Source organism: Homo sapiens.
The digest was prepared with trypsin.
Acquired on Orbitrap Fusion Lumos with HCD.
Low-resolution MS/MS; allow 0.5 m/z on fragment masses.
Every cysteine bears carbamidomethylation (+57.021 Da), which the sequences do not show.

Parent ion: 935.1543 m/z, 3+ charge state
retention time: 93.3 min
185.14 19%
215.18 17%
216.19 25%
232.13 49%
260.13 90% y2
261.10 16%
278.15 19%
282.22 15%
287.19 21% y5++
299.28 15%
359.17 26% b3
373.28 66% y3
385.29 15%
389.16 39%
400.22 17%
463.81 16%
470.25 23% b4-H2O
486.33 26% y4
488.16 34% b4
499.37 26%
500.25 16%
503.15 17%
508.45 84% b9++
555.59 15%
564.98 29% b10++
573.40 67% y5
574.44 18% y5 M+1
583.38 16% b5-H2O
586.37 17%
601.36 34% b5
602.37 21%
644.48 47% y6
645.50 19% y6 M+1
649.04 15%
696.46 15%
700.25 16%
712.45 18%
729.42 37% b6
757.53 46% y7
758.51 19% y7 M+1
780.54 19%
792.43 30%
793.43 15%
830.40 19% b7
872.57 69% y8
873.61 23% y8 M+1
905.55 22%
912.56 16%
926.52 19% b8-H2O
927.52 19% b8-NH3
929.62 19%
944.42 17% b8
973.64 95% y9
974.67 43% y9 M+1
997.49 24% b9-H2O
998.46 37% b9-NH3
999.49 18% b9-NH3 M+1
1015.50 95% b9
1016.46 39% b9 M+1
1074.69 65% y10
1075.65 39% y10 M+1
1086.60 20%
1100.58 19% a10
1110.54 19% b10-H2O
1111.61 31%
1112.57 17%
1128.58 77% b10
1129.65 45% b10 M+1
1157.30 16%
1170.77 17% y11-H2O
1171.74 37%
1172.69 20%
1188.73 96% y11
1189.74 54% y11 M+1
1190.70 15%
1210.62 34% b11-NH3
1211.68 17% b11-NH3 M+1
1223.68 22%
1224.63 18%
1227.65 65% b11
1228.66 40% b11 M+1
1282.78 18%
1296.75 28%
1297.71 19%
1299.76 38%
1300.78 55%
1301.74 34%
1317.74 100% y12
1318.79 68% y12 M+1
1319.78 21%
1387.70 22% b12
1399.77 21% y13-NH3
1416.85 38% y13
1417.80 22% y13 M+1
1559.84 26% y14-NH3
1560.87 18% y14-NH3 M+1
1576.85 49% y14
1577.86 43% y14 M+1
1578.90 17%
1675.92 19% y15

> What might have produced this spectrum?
{"DDKELQTNALVCVENTTDLASILIK": "very strong"}

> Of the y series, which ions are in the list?
y2, y3, y4, y5, y6, y7, y8, y9, y10, y11, y12, y13, y14 and y15.

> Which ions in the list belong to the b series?
b3, b4, b5, b6, b7, b8, b9, b10, b11 and b12.

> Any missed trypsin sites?
1, after K3.

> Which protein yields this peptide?
Titin (TTN, Q8WZ42), residues 27836 to 27860.